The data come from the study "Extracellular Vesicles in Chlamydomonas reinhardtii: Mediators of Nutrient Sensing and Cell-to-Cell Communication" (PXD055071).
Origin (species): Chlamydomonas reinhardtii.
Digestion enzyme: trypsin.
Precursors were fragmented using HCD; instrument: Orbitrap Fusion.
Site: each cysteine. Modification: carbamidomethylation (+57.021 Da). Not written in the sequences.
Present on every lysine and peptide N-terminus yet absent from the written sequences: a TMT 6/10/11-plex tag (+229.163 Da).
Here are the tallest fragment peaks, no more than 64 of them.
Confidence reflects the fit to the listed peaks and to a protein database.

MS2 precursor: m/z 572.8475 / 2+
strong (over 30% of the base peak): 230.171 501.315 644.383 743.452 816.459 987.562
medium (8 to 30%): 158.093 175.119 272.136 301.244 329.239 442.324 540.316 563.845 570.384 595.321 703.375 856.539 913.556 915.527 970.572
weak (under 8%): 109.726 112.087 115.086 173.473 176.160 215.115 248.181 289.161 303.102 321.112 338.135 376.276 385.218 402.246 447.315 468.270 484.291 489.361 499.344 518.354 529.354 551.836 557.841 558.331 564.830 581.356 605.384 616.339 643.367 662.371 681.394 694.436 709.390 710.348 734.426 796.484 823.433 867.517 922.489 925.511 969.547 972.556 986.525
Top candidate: VISDVLGGR [high]
Modified residues: only the fixed ones
Molecular formula: C47[13C]4H90N13[15N]O15
Monoisotopic mass: 1143.6815 Da
Error: -0.9 ppm
Measured neutral mass: 1143.680 Da
Order not shown by the fragments: none
Peak labels: 175.119 y1, 289.161 y3, 402.246 y4, 501.315 y5, 616.339 y6, 703.375 y7, 816.459 y8, 329.239 b1, 442.324 b2, 529.354 b3, 644.383 b4, 743.452 b5, 856.539 b6, 913.556 b7, 970.572 b8, 158.093 y1-NH3, 215.115 y2-NH3, 272.136 y3-NH3, 385.218 y4-NH3, 484.291 y5-NH3, 301.244 a1, 563.845 p-H2O++, 112.087 immonium R-NH3, 230.171 whole tag
Looks chimeric with: AVVAPEAIESAAK (3+), giving 376.276 y1, 447.315 y2, 499.344 b3, 518.354 y3, 570.384 b4, 605.384 y4, 734.426 y5, 867.517 b7